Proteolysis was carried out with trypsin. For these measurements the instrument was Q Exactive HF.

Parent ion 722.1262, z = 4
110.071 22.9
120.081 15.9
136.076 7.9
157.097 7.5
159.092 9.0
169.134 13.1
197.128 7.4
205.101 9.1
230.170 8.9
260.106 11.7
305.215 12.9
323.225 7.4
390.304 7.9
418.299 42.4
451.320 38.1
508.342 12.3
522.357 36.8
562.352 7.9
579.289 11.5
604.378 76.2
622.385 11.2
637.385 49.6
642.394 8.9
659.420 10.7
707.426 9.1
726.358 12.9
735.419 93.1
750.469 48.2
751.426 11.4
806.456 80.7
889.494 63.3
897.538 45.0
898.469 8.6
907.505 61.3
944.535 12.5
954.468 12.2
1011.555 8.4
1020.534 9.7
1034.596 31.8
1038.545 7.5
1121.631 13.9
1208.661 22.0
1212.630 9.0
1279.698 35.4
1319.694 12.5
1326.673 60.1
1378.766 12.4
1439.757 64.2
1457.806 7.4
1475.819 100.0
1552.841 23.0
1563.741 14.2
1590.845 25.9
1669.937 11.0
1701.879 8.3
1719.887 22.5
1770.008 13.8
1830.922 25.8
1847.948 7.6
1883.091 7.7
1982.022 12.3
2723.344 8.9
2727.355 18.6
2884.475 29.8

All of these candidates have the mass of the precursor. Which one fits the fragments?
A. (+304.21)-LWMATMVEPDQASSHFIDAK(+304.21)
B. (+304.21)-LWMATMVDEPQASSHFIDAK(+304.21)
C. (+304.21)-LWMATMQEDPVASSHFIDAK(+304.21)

(+304.21)-LWMATMQEDPVASSHFIDAK(+304.21), labeled C.

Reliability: near certain, 99%
Fragment matches: 451.320 is y_1; 522.357 is y_2; 637.385 is y_3; 750.469 is y_4; 897.538 is y_5; 1034.596 is y_6; 1121.631 is y_7; 1208.661 is y_8; 1279.698 is y_9; 1378.766 is y_10; 1475.819 is y_11; 1590.845 is y_12; 1719.887 is y_13; 1847.948 is y_14; 418.299 is b_1; 604.378 is b_2; 735.419 is b_3; 806.456 is b_4; 907.505 is b_5; 1038.545 is b_6; 1457.806 is y_11-H2O; 1701.879 is y_13-H2O; 1830.922 is y_14-NH3; 889.494 is b_5-H2O; 1020.534 is b_6-H2O; 390.304 is a_1; 707.426 is a_3; 169.134 is int. PV-CO; 197.128 is int. PV; 260.106 is int. MQ; 579.289 is int. PVASSH; 110.071 is imm. H; 120.081 is imm. F; 159.092 is imm. W; 305.215 is whole tag